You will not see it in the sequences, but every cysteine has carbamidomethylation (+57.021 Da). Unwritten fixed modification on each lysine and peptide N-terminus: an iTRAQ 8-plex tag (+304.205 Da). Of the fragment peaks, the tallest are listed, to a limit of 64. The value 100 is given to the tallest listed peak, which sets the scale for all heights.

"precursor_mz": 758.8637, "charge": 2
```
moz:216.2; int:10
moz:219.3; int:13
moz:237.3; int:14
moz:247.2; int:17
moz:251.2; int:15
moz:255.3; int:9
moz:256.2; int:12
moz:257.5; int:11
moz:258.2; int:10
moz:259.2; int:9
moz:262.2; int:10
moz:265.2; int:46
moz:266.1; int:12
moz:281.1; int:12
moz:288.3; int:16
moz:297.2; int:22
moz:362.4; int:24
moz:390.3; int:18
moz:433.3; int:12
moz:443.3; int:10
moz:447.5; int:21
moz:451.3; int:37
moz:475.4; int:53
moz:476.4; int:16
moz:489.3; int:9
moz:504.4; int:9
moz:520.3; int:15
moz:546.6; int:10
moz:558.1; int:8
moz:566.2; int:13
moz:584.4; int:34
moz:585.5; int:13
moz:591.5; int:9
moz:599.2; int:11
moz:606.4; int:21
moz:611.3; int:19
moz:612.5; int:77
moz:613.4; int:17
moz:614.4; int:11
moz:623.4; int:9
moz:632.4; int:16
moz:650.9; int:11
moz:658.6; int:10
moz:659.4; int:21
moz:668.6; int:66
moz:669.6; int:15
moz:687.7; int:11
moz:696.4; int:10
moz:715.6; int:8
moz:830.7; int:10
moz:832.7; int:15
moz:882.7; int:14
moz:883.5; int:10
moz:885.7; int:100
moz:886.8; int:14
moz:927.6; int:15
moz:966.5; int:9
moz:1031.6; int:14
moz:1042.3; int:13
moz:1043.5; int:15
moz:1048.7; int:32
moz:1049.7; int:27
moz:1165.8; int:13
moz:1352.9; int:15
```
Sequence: GLHGTDYTADY (firm)
Molecular formula: C60[13C]7H97N16[15N]O23 | Monoisotopic mass: 1515.7148 Da | Precursor mass error: -1.3 ppm | Matched intensity: 48% | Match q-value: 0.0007 | Precursor neutral mass: 1515.713 Da
Annotated peaks:
ion	m/z
b6	885.7
b3	612.5
b10++	668.6
b2	475.4
y4-H2O	451.3
a3	584.4
b7	1048.7
b7 isotope	1049.7
b1	362.4
y2	297.2
a2	447.5
b3 isotope	613.4
y5	632.4
b2 isotope	476.4
b4	669.6
b6 isotope	886.8

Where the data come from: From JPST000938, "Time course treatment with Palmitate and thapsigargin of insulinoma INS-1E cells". Taxon: Rattus rattus. Experimental condition: material: INS-1E insulinoma cells; strain: INS-1E. For digestion, trypsin was used. Which instrument and fragmentation? LTQ Orbitrap Velos and CID. Expect fragment mass errors of up to 0.5 m/z.